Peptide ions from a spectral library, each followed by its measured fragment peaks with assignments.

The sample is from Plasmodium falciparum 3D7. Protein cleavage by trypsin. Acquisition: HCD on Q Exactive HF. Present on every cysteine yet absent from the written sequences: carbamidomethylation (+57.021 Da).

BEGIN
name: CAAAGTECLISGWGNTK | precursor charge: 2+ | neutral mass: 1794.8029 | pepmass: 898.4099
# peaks
(749.358,999) = y7
(219.154,804)
(862.442,457) = y8
(219.181,419)
(662.329,414) = y6
(419.224,378) = y4
(975.529,278) = y9
(248.161,157) = y2
(863.430,151)
(159.092,129) = imm. W
(646.182,127)
(776.266,123)
(605.301,122) = y5
(804.269,117)
(228.098,115)
(302.408,115)
(786.250,92)
(345.120,87)
(212.101,85)
(758.265,83)
(147.113,80) = y1
(749.216,79)
(402.201,74) = y4-NH3
(731.352,73) = y7-H2O
(362.200,72) = y3
(732.339,69) = y7-NH3
(283.141,66)
(345.174,64) = y3-NH3
(917.336,64)
(356.542,62)
(331.199,60)
(588.278,60) = y5-NH3
(213.088,60)
(331.146,58)
(330.130,57)
(177.219,57)
(143.082,55) = internal AA
END
Match confidence: 99%

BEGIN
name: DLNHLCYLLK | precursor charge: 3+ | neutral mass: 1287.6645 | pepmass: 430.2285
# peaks
(201.123,999) = a2
(385.181,858)
(421.173,846)
(136.076,556) = imm. Y
(147.113,486) = y1
(130.086,377) = y1-NH3
(110.072,367) = imm. H
(129.102,361) = y1-H2O
(252.109,308)
(260.197,251) = y2
(376.671,238)
(235.082,215)
(349.662,210)
(370.177,209)
(376.175,199)
(437.185,188) = internal LCY
(141.102,179)
(334.657,172)
(220.022,172)
(412.170,168)
(365.193,165) = internal LNH
(372.174,152)
(336.655,152)
(412.664,152)
(372.669,142)
(133.043,136) = imm. C(cam)
(156.102,135)
(183.113,133)
(406.167,132)
(307.119,130)
(360.029,116)
(525.221,110) = internal NHLC
(688.289,105)
(407.175,96)
(274.122,90)
(324.100,89)
(363.663,87)
(277.154,86)
(219.995,85)
(809.455,80) = y6
(348.166,79)
(184.097,76)
(696.371,76) = y5
(373.281,72) = y3
(357.167,71)
(801.372,70)
(536.344,69) = y4
(283.105,68)
(116.017,67)
(138.092,66)
(296.106,66)
(363.168,65)
(574.244,65) = internal HLCY
(462.202,63)
(361.663,63)
(347.182,62)
(226.082,61)
(249.159,59)
(224.114,58)
(207.088,57)
(480.218,57) = b4
(199.181,54)
(601.228,54)
(251.150,54)
END
Match confidence: 99%